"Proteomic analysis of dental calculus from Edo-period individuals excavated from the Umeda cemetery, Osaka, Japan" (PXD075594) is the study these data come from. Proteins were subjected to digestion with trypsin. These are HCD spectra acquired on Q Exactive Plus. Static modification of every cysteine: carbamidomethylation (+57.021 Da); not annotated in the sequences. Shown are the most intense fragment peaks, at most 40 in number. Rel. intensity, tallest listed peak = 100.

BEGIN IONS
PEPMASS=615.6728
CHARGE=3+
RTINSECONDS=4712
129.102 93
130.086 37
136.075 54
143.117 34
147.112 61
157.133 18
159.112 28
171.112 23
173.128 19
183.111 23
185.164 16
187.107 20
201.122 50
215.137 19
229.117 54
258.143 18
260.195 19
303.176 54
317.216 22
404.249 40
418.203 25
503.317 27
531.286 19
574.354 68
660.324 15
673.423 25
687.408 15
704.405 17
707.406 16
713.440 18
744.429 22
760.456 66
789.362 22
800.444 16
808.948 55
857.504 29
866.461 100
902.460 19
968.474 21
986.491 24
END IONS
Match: IDENARVTSVSVAVSGLK
Estimated probability: 99%
Other candidates: -
Mods: none
Chemical formula: C78H137N23O28
Theoretical neutral mass: 1844.0003 Da
Residues the ladder does not order: A5-S9
Identified fragments: 129.102 is y(1)-H2O | 130.086 is y(1)-NH3 | 143.117 is int. VA-CO | 147.112 is y(1) | 159.112 is y(3)++ | 171.112 is int. VA | 187.107 is int. SV | 201.122 is a(2) | 229.117 is b(2) | 258.143 is int. SVA | 260.195 is y(2) | 317.216 is y(3) | 404.249 is y(4) | 503.317 is y(5) | 574.354 is y(6) | 673.423 is y(7) | 687.408 is y(14)++ | 744.429 is y(15)++ | 760.456 is y(8) | 800.444 is y(16)-NH3++ | 808.948 is y(16)++ | 866.461 is y(17)++ | 968.474 is b(9)-H2O | 986.491 is b(9)